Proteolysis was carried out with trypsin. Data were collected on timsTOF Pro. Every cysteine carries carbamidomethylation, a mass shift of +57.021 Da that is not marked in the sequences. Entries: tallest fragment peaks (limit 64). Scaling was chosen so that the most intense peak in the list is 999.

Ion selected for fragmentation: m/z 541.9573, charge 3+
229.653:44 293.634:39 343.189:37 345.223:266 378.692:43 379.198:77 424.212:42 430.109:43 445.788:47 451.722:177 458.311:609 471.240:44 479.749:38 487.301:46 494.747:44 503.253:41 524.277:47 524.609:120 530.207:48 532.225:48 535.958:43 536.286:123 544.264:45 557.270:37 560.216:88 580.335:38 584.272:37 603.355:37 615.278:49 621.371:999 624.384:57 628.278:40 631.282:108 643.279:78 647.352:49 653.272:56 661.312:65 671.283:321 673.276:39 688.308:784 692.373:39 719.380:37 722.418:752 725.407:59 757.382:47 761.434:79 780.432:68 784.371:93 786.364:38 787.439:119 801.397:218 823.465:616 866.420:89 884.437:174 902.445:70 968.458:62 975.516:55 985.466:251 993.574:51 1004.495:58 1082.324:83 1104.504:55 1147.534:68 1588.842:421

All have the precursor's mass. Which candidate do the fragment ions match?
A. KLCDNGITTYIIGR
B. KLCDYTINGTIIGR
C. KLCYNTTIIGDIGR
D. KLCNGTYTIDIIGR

It's A: KLCDNGITTYIIGR. Matches among the b and y ions: 11 for A, 2 for B, 1 for C and 2 for D.

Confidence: 0.99
Annotation: 345.223 [y_3 +IGR]; 458.311 [y_4 +I]; 621.371 [y_5 +Y]; 722.418 [y_6 +T]; 823.465 [y_7 +T]; 993.574 [y_9 +GI]; 631.282 [b_5]; 688.308 [b_6 +G]; 801.397 [b_7 +I]; 902.445 [b_8 +T]; 451.722 [b_8^2]; 671.283 [b_6-NH3]; 784.371 [b_7-NH3]; 884.437 [b_8-H2O]; 985.466 [b_9-H2O]; 535.958 [precursor-H2O^3]; 536.286 [precursor-NH3^3]